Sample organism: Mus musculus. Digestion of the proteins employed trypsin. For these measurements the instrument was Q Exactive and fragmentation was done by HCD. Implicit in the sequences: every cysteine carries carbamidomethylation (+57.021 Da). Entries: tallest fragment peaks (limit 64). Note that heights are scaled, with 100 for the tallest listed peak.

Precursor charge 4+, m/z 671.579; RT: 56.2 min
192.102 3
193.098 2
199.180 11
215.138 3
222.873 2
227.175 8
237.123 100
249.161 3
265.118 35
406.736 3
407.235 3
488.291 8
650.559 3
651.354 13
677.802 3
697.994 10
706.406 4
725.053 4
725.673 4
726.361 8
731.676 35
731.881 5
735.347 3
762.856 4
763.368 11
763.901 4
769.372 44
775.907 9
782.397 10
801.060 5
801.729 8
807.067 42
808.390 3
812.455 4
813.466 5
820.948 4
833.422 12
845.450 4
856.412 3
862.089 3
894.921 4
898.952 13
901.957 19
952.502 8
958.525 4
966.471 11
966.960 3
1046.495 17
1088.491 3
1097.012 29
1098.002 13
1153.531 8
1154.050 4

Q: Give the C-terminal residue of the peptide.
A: That is arginine (R).

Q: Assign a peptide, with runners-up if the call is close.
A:
1) TYILTCEHDVLRDDGIMYAK[GG]R | very strong, 99%

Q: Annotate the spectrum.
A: IL-CO internal at 199.18; LT internal at 215.14; IL internal at 227.18; a2 at 237.12; b2 at 265.12; y3 at 488.29; y4 at 651.35; y16+++ at 697.99; y17+++ at 731.68; y18+++ at 769.37; y12++ at 775.91; y5 at 782.40; y19+++ at 807.07; y13++ at 833.42; b15++ at 894.92; y14++ at 901.96; y7 at 952.50; y15++ at 966.47; y16++ at 1046.50; y17-NH3++ at 1088.49; y17++ at 1097.01

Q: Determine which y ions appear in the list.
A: y3, y4, y5, y7, y12, y13, y14, y15, y16, y17, y18 and y19.

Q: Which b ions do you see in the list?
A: b2 and b15.

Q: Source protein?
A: Neutral cholesterol ester hydrolase 1 (Nceh1, Q8BLF1), residues 340 to 360.